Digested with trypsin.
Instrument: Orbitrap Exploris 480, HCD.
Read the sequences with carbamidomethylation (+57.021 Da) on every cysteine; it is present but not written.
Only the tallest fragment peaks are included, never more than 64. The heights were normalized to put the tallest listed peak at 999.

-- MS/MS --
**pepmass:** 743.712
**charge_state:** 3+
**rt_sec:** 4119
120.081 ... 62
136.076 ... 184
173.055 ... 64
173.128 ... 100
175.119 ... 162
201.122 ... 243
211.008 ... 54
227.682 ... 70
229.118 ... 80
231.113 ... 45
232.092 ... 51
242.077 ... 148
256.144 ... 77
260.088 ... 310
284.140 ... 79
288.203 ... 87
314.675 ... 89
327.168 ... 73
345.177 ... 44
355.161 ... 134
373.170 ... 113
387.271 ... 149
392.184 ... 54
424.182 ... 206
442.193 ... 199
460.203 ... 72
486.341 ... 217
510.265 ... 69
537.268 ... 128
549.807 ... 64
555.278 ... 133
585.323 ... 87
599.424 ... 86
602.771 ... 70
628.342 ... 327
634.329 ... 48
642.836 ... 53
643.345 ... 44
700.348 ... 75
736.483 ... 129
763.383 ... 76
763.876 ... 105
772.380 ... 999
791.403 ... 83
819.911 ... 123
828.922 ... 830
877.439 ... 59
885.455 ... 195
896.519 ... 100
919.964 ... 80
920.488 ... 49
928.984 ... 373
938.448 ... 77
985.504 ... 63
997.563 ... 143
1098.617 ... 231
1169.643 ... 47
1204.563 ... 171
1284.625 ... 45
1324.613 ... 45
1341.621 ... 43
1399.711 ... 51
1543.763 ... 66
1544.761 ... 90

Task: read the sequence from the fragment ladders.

Precursor: m/z 743.712; charge: 3+; neutral mass: 2228.114 Da.

With water plus a proton (19.018) as the starting point, the y ladder from the C-terminus reads:
y1 175.119: +156.101 = R
y2 288.203: +113.084 = L/I
y3 387.271: +99.068 = V
y4 486.341: +99.070 = V
y5 599.424: +113.083 = L/I
y6 736.483: +137.059 = H
y7 896.519: +160.036 = C(+57.02)
y8 997.563: +101.044 = T
y9 1098.617: +101.054 = T
y10 1169.643: +71.026 = A
y12 1399.711: +230.068 = maybe D + D
y14 1543.763: +144.052 = possibly G + S (order not shown)
From the last y ion up to MH+: 685.36 = an unresolved gap

b series read N-terminus first; origin at a proton (1.007):
b2 173.055: +172.048 = possibly D + G (order not shown)
b3 260.088: +87.033 = S
b4 373.170: +113.082 = L/I
b5 460.203: +87.033 = S

Given the precursor mass, the b ion at 460.203 and the y ion at 1543.763 break bonds that are 226.16 apart: maybe L/I + L/I

Putting the steps together: {172.048}SLS{226.16}{144.052}{230.068}ATTCHLVVLR. This is not a full sequence. Read L as L or I.

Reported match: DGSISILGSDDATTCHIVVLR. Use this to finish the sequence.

172.048 = DG (calculated 172.048)
226.16 = IL (calculated 226.168)
144.052 = GS (calculated 144.053)
230.068 = DD (calculated 230.054)
Total: 2228.111 Da calculated, 2228.114 Da from the precursor.

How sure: 99%
Assignments: 175.119 y1 | 288.203 y2 | 387.271 y3 | 486.341 y4 | 599.424 y5 | 736.483 y6 | 896.519 y7 | 997.563 y8 | 1098.617 y9 | 549.807 y9²⁺ | 1169.643 y10 | 585.323 y10²⁺ | 642.836 y11²⁺ | 1399.711 y12 | 700.348 y12²⁺ | 1543.763 y14 | 772.380 y14²⁺ | 828.922 y15²⁺ | 885.455 y16²⁺ | 928.984 y17²⁺ | 985.504 y18²⁺ | 173.055 b2 | 260.088 b3 | 373.170 b4 | 460.203 b5 | 634.329 y11-NH3²⁺ | 763.383 y14-H2O²⁺ | 763.876 y14-NH3²⁺ | 819.911 y15-H2O²⁺ | 919.964 y17-H2O²⁺ | 242.077 b3-H2O | 355.161 b4-H2O | 442.193 b5-H2O | 555.278 b6-H2O | 232.092 a3 | 345.177 a4 | 173.128 internal SI-CO | 201.122 internal SI | 1544.761 y14 13C